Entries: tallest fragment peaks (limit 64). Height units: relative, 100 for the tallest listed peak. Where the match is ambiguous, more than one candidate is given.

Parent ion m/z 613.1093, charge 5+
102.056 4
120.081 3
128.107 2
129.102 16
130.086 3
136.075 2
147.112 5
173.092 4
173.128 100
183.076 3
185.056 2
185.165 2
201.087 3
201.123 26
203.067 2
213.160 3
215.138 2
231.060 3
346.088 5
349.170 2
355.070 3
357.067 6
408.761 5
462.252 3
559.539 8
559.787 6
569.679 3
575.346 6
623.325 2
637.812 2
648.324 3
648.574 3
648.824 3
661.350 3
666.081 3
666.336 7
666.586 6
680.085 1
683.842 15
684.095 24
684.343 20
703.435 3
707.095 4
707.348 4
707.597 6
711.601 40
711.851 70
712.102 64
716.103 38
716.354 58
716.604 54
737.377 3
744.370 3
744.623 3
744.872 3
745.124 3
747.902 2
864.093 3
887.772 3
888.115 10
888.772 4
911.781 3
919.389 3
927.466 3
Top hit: SLEAASEKYSEKEDKYEEEIKLLSDK
Certainty: 90%
Mods: none | Formula: C133H213N31O51 | Precursor error: +2.4 ppm | Matched intensity: 25% | Cleavages seen: 9 of 25 | Order not shown by the fragments: S1-L2, E3-A4, S6-D14, K15-E19, K21-L22, S24-D25
Assignments: 102.056 = immonium E, 129.102 = y1-H2O, 130.086 = y1-NH3, 136.075 = immonium Y, 147.112 = y1, 173.128 = a2, 201.123 = b2, 349.170 = y3, 408.761 = y7++, 462.252 = y4, 703.435 = y6, 747.902 = y12++, 864.093 = y21+++, 887.772 = y22+++

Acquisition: The sample was prepared from Homo sapiens. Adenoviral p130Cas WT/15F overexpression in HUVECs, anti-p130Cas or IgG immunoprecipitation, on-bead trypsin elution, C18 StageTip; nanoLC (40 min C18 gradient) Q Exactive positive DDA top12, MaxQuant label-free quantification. The protease used was trypsin. The peptide ions were fragmented by HCD.